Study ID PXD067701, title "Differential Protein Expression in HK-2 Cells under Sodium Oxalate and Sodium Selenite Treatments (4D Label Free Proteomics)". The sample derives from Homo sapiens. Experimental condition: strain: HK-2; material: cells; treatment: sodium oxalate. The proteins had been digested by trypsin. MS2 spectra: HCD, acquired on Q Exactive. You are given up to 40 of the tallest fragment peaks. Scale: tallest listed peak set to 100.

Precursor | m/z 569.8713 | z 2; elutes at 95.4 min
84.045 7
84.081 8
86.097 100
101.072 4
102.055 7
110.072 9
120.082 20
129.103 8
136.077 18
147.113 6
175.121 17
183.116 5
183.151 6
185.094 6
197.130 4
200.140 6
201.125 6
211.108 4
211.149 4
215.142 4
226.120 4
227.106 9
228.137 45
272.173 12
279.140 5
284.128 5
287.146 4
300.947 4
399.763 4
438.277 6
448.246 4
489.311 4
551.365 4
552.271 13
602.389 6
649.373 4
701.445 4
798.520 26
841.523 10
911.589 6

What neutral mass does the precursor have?
A neutral mass of 1137.728 Da follows from (m/z − 1.00728) × 2.

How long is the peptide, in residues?
10 amino acid residues.

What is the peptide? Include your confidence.
1. INLPVLQLTK [confident]

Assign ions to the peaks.
| m/z | ion |
|---|---|
| 84.045 | immonium Q-NH3 |
| 84.081 | immonium K-NH3 |
| 86.097 | immonium L/I |
| 101.072 | immonium Q |
| 129.103 | y1-H2O |
| 147.113 | y1 |
| 183.151 | internal-LP-CO |
| 197.130 | internal-PV |
| 200.140 | a2 |
| 211.108 | b2-NH3 |
| 211.149 | internal-LP |
| 215.142 | internal-LT |
| 228.137 | b2 |
| 399.763 | y7^2 |
| 438.277 | b4 |
| 489.311 | y4 |
| 551.365 | internal-PVLQL |
| 602.389 | y5 |
| 798.520 | y7 |
| 911.589 | y8 |

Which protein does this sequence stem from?
Aladin (AAAS, Q9NRG9), residues 43 to 52.